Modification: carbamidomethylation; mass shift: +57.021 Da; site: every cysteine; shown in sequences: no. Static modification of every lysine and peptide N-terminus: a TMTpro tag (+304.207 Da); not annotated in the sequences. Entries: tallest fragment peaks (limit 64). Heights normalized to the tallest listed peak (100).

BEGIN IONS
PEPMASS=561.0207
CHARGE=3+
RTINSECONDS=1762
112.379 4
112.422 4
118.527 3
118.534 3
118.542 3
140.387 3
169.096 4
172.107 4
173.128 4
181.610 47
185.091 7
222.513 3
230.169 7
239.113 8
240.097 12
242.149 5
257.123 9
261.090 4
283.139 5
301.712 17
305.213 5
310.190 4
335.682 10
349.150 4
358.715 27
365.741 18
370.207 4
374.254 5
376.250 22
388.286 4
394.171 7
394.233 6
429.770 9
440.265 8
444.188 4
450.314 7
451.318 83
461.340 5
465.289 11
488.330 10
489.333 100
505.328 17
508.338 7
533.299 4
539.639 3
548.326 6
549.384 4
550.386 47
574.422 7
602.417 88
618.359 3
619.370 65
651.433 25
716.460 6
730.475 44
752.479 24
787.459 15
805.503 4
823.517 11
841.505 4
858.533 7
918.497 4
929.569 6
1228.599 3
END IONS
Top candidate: ALIQQATTVK [near certain, 99%]
Formula: C63[13C]14H135N15[15N]4O21 | Theoretical neutral mass: 1680.0431 Da | Error: -1.7 ppm | Backbone bonds with an ion: 9 of 9 | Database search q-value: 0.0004 | Species: Homo sapiens | Specificity: one end was not made by the enzyme
Peaks accounted for: [(489.333, "b2+"), (602.417, "b3+"), (451.318, "y1+"), (550.386, "y2+"), (730.475, "b4+"), (651.433, "y3+"), (752.479, "y4+"), (376.250, "b1+"), (823.517, "y5+"), (257.123, "QQ internal"), (858.533, "b5+"), (574.422, "a3+"), (929.569, "b6+"), (242.149, "IQ internal"), (461.340, "a2+"), (305.213, "tag ion"), (841.505, "b5-NH3+"), (805.503, "y5-H2O+"), (370.207, "IQQ internal")]

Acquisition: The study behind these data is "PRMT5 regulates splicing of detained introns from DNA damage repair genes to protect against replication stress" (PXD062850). The sample is from Homo sapiens. Experimental condition: material: Merkel cell carcinoma cells. Protein cleavage by trypsin. Mass spectrometer: Orbitrap Eclipse. Fragmentation method: HCD.